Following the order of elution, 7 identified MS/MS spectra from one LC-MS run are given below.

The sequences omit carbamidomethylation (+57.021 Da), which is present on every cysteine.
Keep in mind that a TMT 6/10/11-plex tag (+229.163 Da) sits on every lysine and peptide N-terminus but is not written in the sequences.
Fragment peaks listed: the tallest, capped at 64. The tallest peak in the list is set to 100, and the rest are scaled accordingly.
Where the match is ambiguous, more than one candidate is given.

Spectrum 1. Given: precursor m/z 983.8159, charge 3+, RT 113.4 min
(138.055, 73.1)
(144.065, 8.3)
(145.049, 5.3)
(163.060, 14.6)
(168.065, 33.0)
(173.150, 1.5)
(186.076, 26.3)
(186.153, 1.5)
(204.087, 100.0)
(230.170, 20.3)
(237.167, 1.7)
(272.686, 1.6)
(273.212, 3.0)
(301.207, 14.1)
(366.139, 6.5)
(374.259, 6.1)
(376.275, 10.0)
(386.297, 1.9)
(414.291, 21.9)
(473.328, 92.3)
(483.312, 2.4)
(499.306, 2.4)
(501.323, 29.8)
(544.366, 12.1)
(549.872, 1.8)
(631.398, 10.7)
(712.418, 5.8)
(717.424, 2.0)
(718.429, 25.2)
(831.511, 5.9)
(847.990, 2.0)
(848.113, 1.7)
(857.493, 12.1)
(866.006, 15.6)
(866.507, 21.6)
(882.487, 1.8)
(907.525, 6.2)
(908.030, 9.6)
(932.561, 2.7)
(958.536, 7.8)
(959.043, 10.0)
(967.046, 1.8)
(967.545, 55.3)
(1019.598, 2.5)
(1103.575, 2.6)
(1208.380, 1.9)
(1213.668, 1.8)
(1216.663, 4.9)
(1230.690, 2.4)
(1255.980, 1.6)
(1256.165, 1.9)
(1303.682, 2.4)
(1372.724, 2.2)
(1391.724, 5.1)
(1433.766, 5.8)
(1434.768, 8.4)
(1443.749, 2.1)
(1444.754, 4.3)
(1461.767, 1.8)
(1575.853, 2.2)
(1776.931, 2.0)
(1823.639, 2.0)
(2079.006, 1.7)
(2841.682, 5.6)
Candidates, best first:
#1 ALSPN[Glycan:HexNAc2Hex5]STISSAPK with an M+2 precursor (good)
Modifications: an N-glycan of composition HexNAc2Hex5 on N5 | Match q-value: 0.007 | From protein: SUN domain-containing protein 2 (SUN2, Q9UH99) | Species: Homo sapiens
Marked peaks: 138.055 HexNAc fragment oxonium | 144.065 HexNAc fragment oxonium | 168.065 HexNAc-2H2O oxonium | 186.076 HexNAc-H2O oxonium | 204.087 HexNAc oxonium | 230.170 intact tag | 237.167 y2++ | 272.686 y3++ | 273.212 a1 | 301.207 b1 | 366.139 HexHexNAc oxonium | 376.275 y1 | 386.297 a2 | 414.291 b2 | 473.328 y2 | 483.312 b3-H2O | 501.323 b3 | 544.366 y3 | 631.398 y4 | 712.418 b5 | 718.429 y5 | 831.511 y6 | 866.006 Y0++ | 866.507 Y0++ M+1 | 882.487 b7-H2O | 932.561 y7 | 967.545 Y1++ | 1019.598 y8 | 1213.668 y10-NH3 | 1230.690 y10

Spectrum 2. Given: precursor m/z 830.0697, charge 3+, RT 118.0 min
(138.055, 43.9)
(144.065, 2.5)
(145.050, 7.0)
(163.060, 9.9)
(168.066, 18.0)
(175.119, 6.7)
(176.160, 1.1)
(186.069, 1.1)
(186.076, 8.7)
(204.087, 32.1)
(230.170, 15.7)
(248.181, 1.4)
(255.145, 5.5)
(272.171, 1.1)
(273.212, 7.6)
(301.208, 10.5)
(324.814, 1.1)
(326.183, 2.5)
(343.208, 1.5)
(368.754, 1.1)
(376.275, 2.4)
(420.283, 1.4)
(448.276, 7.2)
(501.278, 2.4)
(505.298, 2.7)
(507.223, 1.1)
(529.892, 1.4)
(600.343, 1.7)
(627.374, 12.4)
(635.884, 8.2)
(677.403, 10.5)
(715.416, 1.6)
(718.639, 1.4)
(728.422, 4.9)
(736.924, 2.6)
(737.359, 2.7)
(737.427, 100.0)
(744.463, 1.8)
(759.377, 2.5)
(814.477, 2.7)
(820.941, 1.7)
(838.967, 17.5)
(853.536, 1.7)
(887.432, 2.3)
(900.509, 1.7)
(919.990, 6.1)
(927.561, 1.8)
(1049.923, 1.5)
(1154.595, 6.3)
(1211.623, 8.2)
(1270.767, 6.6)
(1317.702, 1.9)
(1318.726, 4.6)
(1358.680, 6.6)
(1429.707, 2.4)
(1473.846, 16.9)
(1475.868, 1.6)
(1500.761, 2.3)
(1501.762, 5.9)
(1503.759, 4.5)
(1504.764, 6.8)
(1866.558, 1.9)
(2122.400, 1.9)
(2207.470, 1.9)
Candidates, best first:
#1 N[Glycan:HexNAc2Hex5]ITIVTGAPR with an M+1 precursor (good)
Modifications: an N-glycan of composition HexNAc2Hex5 on N1 | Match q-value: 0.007 | From protein: Integrin alpha-3 (ITGA3, P26006) | Species: Homo sapiens
Marked peaks: 138.055 HexNAc fragment oxonium | 144.065 HexNAc fragment oxonium | 168.066 HexNAc-2H2O oxonium | 175.119 y1 | 186.076 HexNAc-H2O oxonium | 204.087 HexNAc oxonium | 230.170 intact tag | 255.145 y2-NH3 | 272.171 y2 | 326.183 y3-NH3 | 343.208 y3 | 501.278 y5 | 600.343 y6 | 635.884 Y0++ | 737.427 Y1++ | 814.477 y8 | 838.967 Y2++ | 853.536 b6-H2O | 919.990 Y3++ | 927.561 y9 | 1270.767 Y0 | 1473.846 Y1

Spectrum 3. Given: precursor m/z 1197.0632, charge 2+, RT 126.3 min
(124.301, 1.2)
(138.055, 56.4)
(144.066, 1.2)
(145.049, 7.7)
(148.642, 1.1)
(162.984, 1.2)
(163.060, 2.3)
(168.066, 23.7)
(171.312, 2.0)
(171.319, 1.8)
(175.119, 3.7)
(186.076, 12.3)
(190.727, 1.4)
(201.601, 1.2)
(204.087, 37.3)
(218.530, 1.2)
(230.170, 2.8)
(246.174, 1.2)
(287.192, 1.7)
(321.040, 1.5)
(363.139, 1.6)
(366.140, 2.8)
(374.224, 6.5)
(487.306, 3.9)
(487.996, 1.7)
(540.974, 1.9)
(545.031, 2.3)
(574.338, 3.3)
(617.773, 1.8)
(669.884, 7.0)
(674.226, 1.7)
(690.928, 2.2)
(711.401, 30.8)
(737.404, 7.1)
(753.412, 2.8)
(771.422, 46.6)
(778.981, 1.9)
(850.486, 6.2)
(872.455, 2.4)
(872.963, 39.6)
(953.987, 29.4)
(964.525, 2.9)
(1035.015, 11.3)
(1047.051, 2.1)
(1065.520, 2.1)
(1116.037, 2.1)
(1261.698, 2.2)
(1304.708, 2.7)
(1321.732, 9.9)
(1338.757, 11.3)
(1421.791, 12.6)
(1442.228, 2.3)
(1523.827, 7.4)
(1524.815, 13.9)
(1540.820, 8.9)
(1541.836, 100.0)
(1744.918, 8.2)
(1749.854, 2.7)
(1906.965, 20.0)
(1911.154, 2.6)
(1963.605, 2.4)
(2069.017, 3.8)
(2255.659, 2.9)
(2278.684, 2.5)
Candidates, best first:
#1 GSLSYLN[Glycan:HexNAc2Hex4]VTR (good)
Modifications: an N-glycan of composition HexNAc2Hex4 on N7 | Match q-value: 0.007 | From protein: Cathepsin D (CTSD, P07339) | Species: Homo sapiens
Marked peaks: 138.055 HexNAc fragment oxonium | 144.066 HexNAc fragment oxonium | 168.066 HexNAc-2H2O oxonium | 175.119 y1 | 186.076 HexNAc-H2O oxonium | 204.087 HexNAc oxonium | 230.170 intact tag | 287.192 b1 | 366.140 HexHexNAc oxonium | 374.224 b2 | 487.306 b3 | 574.338 b4 | 669.884 Y0++ | 737.404 b5 | 771.422 Y1++ | 850.486 b6 | 872.963 Y2++ | 953.987 Y3++ | 964.525 b7 | 1035.015 Y4++ | 1116.037 Y5++ | 1338.757 Y0 | 1541.836 Y1 | 1744.918 Y2 | 1906.965 Y3 | 2069.017 Y4

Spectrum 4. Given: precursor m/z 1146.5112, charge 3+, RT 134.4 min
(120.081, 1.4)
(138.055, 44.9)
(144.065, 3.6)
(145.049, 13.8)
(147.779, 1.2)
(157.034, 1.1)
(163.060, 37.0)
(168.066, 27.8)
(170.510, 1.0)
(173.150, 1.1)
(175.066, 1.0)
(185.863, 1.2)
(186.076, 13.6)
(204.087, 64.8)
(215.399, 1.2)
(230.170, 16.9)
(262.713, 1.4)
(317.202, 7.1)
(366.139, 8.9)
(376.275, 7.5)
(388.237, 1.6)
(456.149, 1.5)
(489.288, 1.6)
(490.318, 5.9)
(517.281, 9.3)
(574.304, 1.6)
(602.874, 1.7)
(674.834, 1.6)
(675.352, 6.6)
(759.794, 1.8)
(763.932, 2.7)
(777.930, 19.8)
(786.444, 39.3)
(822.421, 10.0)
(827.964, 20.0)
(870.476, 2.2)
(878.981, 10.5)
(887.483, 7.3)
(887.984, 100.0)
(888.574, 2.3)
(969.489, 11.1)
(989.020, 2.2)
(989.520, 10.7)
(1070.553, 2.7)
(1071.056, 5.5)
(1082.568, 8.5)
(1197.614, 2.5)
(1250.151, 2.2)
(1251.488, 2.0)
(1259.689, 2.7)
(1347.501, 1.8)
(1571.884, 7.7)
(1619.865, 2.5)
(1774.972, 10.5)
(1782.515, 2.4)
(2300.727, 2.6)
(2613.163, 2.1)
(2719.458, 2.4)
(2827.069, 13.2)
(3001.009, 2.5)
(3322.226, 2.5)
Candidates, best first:
#1 SAEGTFFIN[Glycan:HexNAc2Hex9]K with an M+1 precursor (good)
Modifications: an N-glycan of composition HexNAc2Hex9 on N9 | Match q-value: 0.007 | From protein: Beta-hexosaminidase subunit alpha (HEXA, P06865) | Species: Homo sapiens
Marked peaks: 120.081 F immonium | 138.055 HexNAc fragment oxonium | 144.065 HexNAc fragment oxonium | 168.066 HexNAc-2H2O oxonium | 186.076 HexNAc-H2O oxonium | 204.087 HexNAc oxonium | 230.170 intact tag | 317.202 b1 | 366.139 HexHexNAc oxonium | 376.275 y1 | 388.237 b2 | 489.288 a3 | 490.318 y2 | 517.281 b3 | 574.304 b4 | 675.352 b5 | 786.444 Y0++ | 822.421 b6 | 887.984 Y1++ | 969.489 b7 | 989.520 Y2++ | 1070.553 Y3++ | 1071.056 Y3++ M+1 | 1082.568 b8 | 1571.884 Y0 | 1774.972 Y1

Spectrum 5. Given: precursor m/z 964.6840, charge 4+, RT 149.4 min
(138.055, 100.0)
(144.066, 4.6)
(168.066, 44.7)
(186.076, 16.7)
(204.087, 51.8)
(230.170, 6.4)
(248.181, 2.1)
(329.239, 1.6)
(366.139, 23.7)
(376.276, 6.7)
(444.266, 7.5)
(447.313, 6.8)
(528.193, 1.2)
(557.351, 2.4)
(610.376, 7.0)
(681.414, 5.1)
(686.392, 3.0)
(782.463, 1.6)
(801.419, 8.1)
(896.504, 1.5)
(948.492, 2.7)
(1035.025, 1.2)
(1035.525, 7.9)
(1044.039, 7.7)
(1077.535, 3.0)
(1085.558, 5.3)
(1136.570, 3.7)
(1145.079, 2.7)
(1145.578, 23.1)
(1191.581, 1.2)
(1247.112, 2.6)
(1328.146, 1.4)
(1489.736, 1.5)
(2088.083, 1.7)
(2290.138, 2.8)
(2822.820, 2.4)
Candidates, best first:
#1 VDLEDFENNTAYAK carrying about 1769 Da of N-glycan of unsettled composition (good)
Marked peaks: 138.055 HexNAc fragment oxonium | 144.066 HexNAc fragment oxonium | 168.066 HexNAc-2H2O oxonium | 186.076 HexNAc-H2O oxonium | 204.087 HexNAc oxonium | 230.170 intact tag | 329.239 b1 | 366.139 HexHexNAc oxonium | 376.276 y1 | 444.266 b2 | 447.313 y2 | 528.193 Hex2HexNAc oxonium | 557.351 b3 | 610.376 y3 | 681.414 y4 | 686.392 b4 | 782.463 y5 | 801.419 b5 | 896.504 y6 | 948.492 b6 | 1044.039 Y0++ | 1077.535 b7 | 1145.578 Y1++ | 1191.581 b8 | 1247.112 Y2++ | 1328.146 Y3++ | 2290.138 Y1

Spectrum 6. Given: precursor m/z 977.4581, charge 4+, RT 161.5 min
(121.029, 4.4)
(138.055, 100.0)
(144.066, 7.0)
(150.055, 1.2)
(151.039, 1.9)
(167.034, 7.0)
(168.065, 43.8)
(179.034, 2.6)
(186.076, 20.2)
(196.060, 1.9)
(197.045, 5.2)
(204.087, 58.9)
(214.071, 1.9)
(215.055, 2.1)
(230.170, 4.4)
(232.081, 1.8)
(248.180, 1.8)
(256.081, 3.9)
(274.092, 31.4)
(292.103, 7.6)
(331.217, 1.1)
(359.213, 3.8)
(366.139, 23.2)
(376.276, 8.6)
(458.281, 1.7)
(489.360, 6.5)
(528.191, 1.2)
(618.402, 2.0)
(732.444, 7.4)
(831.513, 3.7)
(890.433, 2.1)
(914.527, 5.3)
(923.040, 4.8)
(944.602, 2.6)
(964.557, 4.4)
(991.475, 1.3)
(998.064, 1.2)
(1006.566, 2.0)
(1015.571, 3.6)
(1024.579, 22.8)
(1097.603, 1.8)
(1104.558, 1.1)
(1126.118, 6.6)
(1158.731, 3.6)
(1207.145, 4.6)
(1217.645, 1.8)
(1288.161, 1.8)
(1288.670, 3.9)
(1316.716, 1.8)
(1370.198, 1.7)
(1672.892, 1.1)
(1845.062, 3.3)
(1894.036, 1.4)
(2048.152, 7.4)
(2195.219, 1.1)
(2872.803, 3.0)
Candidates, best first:
#1 EVN[Glycan:HexNAc4Hex5Fuc1NeuAc1]DTLLVNELK with an M+2 precursor (good)
Modifications: an N-glycan of composition HexNAc4Hex5Fuc1NeuAc1 on N3 | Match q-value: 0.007 | From protein: Periostin (POSTN, Q15063) | Species: Homo sapiens
Marked peaks: 138.055 HexNAc fragment oxonium | 144.066 HexNAc fragment oxonium | 168.065 HexNAc-2H2O oxonium | 186.076 HexNAc-H2O oxonium | 204.087 HexNAc oxonium | 230.170 intact tag | 274.092 NeuAc-H2O oxonium | 292.103 NeuAc oxonium | 331.217 a1 | 359.213 b1 | 366.139 HexHexNAc oxonium | 376.276 y1 | 458.281 b2 | 489.360 y2 | 528.191 Hex2HexNAc oxonium | 618.402 y3 | 732.444 y4 | 831.513 y5 | 923.040 Y0++ | 944.602 y6 | 1024.579 Y1++ | 1097.603 Y1+Fuc++ | 1126.118 Y2++ | 1158.731 y8 | 1207.145 Y3++ | 1288.161 Y4++ | 1288.670 Y4++ M+1 | 1845.062 Y0 | 2048.152 Y1

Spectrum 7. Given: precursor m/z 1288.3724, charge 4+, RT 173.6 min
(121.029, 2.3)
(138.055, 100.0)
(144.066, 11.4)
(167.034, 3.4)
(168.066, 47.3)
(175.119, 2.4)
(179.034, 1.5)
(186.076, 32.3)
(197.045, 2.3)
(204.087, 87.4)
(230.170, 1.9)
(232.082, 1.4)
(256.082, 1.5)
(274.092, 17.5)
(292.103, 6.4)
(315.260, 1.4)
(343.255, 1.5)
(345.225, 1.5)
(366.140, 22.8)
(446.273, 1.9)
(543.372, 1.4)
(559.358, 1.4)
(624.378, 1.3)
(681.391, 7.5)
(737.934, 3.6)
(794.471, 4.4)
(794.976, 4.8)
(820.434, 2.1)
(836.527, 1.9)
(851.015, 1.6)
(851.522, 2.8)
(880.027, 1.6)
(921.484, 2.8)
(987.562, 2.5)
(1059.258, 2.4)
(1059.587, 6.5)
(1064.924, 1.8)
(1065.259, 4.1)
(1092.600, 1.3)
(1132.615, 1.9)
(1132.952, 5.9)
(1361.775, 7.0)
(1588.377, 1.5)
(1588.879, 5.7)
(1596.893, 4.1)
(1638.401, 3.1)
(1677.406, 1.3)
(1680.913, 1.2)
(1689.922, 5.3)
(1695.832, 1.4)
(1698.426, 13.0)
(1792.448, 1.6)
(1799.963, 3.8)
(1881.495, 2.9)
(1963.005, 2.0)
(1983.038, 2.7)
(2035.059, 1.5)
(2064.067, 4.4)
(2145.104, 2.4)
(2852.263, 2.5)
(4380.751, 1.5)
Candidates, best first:
#1 LSLHRPALEDLLLGSEANLTCTLTGLR carrying about 1956 Da of N-glycan of unsettled composition, taking the precursor as the M+2 isotope peak (good)
Marked peaks: 138.055 HexNAc fragment oxonium | 144.066 HexNAc fragment oxonium | 168.066 HexNAc-2H2O oxonium | 175.119 y1 | 186.076 HexNAc-H2O oxonium | 204.087 HexNAc oxonium | 230.170 intact tag | 315.260 a1 | 343.255 b1 | 345.225 y3 | 366.140 HexHexNAc oxonium | 446.273 y4 | 543.372 b3 | 559.358 y5 | 681.391 b10++ | 737.934 b11++ | 794.471 b12++ | 794.976 b12++ M+1 | 820.434 y7 | 836.527 b5 | 851.015 b13++ | 851.522 b13++ M+1 | 921.484 y8 | 987.562 b16++ | 1064.924 Y0+++ | 1065.259 Y0+++ M+1 | 1132.615 Y1+++ | 1132.952 Y1+++ M+1 | 1361.775 b10 | 1596.893 Y0++ | 1698.426 Y1++ | 1799.963 Y2++

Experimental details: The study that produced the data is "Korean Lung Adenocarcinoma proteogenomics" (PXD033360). Source organism: Homo sapiens. The enzyme used for digestion was trypsin. Fragmentation: HCD; instrument: Q Exactive.